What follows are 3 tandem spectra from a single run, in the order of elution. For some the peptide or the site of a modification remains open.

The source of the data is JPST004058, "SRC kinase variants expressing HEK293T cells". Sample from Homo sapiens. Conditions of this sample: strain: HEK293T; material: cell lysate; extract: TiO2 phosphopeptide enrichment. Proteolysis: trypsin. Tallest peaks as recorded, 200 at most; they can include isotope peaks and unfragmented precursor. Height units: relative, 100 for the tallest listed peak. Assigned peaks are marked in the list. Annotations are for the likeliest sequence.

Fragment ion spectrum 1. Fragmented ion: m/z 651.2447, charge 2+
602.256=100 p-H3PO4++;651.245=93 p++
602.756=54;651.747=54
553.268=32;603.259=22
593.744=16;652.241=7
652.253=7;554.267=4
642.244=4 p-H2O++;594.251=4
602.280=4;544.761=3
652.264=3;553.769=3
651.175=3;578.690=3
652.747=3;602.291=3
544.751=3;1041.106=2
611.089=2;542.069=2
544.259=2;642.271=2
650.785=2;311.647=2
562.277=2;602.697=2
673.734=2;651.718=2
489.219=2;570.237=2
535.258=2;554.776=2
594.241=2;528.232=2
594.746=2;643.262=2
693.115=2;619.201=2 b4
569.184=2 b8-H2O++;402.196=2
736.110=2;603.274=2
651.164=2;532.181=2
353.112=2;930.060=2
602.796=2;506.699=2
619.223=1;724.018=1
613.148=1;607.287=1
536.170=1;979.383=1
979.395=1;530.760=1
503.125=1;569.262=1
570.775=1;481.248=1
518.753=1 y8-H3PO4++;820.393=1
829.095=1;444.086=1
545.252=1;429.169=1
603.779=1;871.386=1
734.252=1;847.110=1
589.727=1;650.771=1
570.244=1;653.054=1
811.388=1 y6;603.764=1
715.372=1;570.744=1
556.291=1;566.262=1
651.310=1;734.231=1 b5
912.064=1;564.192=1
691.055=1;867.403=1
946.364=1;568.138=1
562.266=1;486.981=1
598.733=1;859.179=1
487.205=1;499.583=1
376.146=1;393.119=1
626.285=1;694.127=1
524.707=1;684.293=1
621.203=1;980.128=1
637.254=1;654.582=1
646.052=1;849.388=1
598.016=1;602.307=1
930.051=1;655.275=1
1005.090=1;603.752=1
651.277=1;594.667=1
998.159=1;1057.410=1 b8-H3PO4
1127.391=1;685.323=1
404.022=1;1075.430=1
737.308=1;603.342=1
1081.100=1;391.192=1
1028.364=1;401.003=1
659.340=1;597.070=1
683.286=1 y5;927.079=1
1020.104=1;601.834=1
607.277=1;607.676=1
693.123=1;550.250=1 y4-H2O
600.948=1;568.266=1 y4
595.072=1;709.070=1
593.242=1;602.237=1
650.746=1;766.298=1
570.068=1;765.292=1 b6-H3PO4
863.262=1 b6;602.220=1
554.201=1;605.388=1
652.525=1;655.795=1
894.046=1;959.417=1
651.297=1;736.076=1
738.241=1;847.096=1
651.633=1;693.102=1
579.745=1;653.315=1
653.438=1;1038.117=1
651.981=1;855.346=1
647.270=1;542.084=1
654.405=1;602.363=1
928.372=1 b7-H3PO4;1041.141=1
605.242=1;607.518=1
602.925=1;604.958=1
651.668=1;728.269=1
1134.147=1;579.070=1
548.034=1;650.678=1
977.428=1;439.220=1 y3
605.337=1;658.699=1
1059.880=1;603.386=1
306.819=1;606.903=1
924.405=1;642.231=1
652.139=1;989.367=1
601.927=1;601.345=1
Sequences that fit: {"S(ph)RS(ph)KDEYEK": "85%", "S(ph)RSKDEY(ph)EK": "5%"}
The site of the modification is ambiguous.
Formula: C47H78N14O25P2
Protein's organism: Homo sapiens
Order not fixed by the main ion series: S1-S3, Y7-K9

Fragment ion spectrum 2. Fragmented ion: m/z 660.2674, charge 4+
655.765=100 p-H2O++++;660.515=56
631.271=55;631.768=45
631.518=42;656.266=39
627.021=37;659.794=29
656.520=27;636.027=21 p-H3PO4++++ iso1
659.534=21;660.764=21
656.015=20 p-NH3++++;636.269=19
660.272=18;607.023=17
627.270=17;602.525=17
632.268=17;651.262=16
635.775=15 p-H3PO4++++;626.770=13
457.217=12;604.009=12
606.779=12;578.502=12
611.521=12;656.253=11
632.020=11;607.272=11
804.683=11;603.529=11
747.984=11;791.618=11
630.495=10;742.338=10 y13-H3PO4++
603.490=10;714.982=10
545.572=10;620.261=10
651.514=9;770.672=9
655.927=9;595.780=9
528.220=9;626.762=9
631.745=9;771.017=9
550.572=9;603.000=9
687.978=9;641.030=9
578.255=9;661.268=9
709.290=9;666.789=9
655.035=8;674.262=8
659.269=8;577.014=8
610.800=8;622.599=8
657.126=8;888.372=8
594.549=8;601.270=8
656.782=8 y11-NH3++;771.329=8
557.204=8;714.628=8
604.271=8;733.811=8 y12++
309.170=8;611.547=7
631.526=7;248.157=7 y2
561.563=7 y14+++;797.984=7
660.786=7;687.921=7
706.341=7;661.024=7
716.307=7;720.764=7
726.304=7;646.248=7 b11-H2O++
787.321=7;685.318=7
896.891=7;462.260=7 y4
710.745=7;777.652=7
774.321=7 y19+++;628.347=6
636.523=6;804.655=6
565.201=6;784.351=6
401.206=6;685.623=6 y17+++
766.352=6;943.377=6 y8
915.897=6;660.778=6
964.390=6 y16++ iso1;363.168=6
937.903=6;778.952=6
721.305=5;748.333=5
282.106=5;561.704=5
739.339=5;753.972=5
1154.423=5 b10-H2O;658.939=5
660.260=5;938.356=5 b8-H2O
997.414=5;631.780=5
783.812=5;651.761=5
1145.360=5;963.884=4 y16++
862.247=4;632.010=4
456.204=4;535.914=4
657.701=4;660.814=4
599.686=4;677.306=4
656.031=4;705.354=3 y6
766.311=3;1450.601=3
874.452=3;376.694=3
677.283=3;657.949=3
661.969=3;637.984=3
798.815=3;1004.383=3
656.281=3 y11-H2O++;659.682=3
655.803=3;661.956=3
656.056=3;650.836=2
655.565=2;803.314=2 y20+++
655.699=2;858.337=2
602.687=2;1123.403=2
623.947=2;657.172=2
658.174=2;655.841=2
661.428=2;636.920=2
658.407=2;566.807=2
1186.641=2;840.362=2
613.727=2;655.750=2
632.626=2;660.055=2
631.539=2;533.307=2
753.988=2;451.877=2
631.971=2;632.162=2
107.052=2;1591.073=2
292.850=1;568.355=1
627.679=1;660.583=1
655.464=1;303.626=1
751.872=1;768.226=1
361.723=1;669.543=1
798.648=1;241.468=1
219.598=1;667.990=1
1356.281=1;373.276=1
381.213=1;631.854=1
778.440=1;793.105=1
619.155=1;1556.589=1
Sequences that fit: {"ETSVS(ph)KEDTDHEEKAS(ph)NEDVTK": "40%", "ETS(ph)VSKEDTDHEEKAS(ph)NEDVTK": "30%", "ET(ph)SVSKEDTDHEEKAS(ph)NEDVTK": "10%"}
The site of the modification is ambiguous.

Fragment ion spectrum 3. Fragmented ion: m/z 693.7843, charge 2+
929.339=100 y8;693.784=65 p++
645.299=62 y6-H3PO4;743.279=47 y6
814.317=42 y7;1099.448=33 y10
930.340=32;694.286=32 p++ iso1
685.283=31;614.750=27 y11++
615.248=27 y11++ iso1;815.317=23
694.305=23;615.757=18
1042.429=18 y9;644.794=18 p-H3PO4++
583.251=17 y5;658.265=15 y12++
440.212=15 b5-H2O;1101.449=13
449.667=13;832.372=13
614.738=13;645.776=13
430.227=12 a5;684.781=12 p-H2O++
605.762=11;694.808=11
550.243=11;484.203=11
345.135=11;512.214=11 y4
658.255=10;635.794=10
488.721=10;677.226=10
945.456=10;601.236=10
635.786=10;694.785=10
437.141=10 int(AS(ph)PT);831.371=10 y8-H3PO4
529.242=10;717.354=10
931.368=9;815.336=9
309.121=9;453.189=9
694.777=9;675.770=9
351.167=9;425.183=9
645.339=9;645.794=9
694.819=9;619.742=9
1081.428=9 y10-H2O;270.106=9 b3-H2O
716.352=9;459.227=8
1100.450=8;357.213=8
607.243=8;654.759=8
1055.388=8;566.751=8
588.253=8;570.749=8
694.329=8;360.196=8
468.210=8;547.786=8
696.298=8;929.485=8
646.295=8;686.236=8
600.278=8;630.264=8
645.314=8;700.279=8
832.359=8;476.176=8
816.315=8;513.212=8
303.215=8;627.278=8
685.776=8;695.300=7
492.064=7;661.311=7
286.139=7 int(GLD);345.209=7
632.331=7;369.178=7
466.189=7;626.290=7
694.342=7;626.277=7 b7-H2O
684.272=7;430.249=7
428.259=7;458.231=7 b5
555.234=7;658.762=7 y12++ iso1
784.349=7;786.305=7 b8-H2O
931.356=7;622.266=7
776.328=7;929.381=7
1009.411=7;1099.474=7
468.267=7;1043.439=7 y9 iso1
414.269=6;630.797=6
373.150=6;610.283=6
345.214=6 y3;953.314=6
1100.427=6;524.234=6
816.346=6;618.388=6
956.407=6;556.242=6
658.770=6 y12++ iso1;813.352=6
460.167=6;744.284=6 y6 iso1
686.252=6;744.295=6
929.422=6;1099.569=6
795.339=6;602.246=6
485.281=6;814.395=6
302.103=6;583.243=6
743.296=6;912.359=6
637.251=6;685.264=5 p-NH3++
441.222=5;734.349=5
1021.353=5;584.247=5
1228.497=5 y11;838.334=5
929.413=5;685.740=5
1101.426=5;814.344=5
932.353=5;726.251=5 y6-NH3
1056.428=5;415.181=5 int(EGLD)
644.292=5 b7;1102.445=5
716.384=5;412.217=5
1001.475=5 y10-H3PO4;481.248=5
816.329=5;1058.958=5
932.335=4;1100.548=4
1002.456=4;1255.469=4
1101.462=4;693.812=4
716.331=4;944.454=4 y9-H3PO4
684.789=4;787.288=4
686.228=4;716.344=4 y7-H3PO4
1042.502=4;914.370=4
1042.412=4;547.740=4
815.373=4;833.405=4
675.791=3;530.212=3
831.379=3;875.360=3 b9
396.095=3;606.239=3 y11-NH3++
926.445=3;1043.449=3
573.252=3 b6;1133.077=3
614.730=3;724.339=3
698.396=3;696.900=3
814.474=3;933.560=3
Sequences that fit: {"ASEGLDAC(cam)AS(ph)PTK": "90%", "ASEGLDAC(cam)ASPT(ph)K": "10%"}
The site of the modification is ambiguous.
Formula: C52H88N15O25PS
Protein's organism: Homo sapiens
Order not fixed by the main ion series: P11-K13